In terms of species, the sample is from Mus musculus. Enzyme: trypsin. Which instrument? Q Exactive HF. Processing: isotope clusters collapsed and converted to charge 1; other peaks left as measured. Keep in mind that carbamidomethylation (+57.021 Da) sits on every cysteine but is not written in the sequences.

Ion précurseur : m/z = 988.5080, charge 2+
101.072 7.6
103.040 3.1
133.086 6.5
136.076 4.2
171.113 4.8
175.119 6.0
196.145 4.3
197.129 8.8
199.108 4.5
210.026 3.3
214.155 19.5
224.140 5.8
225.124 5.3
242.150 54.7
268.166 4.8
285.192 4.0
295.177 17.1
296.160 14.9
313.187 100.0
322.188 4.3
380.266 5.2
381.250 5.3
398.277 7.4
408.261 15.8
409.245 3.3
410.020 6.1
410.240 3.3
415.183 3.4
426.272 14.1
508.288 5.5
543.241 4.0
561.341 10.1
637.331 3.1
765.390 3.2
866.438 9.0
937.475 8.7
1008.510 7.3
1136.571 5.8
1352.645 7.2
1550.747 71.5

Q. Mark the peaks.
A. a1 101.072, int PT-CO 171.113, y1 175.119, int PT 199.108, a2 214.155, b2-H2O 224.140, b2-NH3 225.124, b2 242.150, a3 285.192, b3-H2O 295.177, b3-NH3 296.160, b3 313.187, y2 322.188, a4 398.277, b4-H2O 408.261, b4-NH3 409.245, int PTSE 415.183, b4 426.272, y4 508.288, int PTSEQ 543.241, y5 637.331, y6 765.390, y7 866.438, y8 937.475, y9 1008.510, y10 1136.571, y12 1352.645, y14 1550.747

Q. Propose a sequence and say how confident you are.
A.
1) QLALPTSEQAATQESVFR | near certain

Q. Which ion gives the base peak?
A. You are looking at b3 at m/z 313.187, which corresponds to the first 3 residues (QLA), charge 1+.

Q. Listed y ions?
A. y1, y2, y4, y5, y6, y7, y8, y9, y10, y12 and y14.